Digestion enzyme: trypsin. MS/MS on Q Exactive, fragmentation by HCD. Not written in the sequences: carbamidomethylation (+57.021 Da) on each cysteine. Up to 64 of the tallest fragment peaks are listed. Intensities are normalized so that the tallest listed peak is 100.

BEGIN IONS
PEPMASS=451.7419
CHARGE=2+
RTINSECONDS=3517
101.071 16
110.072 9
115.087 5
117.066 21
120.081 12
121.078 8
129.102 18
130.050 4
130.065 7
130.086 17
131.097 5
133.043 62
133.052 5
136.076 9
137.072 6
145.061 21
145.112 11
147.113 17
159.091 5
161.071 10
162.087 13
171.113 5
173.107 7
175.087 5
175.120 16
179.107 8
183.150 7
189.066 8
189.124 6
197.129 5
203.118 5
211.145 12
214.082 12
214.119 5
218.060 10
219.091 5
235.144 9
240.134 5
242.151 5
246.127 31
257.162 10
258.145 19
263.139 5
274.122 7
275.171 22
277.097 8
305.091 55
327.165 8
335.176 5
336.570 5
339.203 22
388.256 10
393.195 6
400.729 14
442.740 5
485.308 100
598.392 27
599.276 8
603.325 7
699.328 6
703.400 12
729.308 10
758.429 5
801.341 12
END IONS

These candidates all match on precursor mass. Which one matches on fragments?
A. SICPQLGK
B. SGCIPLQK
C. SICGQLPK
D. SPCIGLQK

SGCIPLQK, labeled B. The matched b and y ions number 1 for A, 8 for B, 2 for C and 3 for D.

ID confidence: 99%
Peaks accounted for:
- immonium Q, 101.071
- a2, 117.066
- y1-H2O, 129.102
- y1-NH3, 130.086
- immonium C(cam), 133.043
- b2, 145.061
- y1, 147.113
- y2-H2O, 257.162
- y2-NH3, 258.145
- y2, 275.171
- a3, 277.097
- b3, 305.091
- internal PLQ, 339.203
- y3, 388.256
- precursor-H2O^2+, 442.740
- y4, 485.308
- y5, 598.392
- y6, 758.429